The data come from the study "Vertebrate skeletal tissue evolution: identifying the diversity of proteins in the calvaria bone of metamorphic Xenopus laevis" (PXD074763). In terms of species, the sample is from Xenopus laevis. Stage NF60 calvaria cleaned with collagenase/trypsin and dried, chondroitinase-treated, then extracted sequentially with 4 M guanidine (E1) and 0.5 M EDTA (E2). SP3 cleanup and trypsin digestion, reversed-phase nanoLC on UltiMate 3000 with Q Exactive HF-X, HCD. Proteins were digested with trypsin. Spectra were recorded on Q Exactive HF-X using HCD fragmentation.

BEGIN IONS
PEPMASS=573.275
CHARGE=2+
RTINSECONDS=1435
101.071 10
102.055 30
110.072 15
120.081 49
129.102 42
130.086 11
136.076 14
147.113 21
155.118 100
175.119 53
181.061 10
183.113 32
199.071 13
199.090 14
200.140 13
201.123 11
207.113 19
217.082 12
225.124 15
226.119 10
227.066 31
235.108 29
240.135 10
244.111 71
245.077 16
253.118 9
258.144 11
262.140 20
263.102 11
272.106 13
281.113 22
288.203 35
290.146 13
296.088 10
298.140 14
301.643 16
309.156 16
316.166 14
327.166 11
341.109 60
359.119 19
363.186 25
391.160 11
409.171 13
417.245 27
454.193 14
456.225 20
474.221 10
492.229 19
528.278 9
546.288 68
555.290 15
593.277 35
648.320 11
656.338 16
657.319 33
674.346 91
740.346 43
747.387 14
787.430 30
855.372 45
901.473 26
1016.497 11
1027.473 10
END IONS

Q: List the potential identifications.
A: EDNLQEELR
Certainty: 99%

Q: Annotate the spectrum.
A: 674.346 y5 | 546.288 y4 | 341.109 b3-H2O | 175.119 y1 | 288.203 y2 | 657.319 y5-NH3 | 227.066 b2-H2O | 102.055 a1 | 787.430 y6 | 417.245 y3 | 901.473 y7 | 359.119 b3 | 245.077 b2 | 656.338 y5-H2O | 454.193 b4-H2O | 217.082 a2 | 1016.497 y8 | 101.071 Imm-Q | 528.278 y4-H2O

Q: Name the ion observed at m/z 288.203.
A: Identity of m/z 288.203: y2 - the last 2 residues (LR), charge 1+.

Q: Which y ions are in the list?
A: y1, y2, y3, y4, y5, y6, y7 and y8.

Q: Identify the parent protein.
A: Complement C4A (Rodgers blood group) L homeolog precursor (c4a.L, Q91741), residues 1305 to 1313 (other genes whose proteins hold it: 2).

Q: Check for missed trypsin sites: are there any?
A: It has none.